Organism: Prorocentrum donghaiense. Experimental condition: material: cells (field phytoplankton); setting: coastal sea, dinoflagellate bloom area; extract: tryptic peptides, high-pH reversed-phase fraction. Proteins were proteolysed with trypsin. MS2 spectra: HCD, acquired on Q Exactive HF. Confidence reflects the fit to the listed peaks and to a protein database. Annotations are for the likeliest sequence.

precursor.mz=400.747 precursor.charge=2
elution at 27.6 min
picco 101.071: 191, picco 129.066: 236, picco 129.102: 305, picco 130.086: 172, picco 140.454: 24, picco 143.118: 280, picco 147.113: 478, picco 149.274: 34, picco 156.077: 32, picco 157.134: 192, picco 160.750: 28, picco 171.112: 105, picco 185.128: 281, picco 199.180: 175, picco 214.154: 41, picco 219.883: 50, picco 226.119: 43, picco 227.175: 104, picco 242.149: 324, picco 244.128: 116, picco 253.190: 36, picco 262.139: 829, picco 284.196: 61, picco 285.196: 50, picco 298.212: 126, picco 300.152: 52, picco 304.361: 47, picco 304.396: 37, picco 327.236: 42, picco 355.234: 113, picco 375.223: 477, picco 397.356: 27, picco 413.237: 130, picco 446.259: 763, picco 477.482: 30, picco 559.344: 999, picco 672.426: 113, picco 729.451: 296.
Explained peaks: 147.113 (y1 +K); 262.139 (y2 +D); 375.223 (y3 +L); 446.259 (y4 +A); 559.344 (y5 +L); 672.426 (y6 +I); 729.451 (y7 +G); 129.066 (b2 +AG); 242.149 (b3 +I); 355.234 (b4 +L); 129.102 (y1-H2O); 130.086 (y1-NH3); 244.128 (y2-H2O); 101.071 (a2); 214.154 (a3); 327.236 (a4); 143.118 (GI-CO internal); 157.134 (LA-CO internal); 171.112 (GI internal); 185.128 (LA internal); 199.180 (IL-CO internal); 227.175 (IL internal); 284.196 (GIL internal); 298.212 (ILA internal); 300.152 (ALD internal); 413.237 (LALD internal)
Top candidate: AGILALDK - confident
PTMs: none
Cleavages seen: 7 of 7
Precursor neutral mass: 799.479 Da
Order taken from the database: none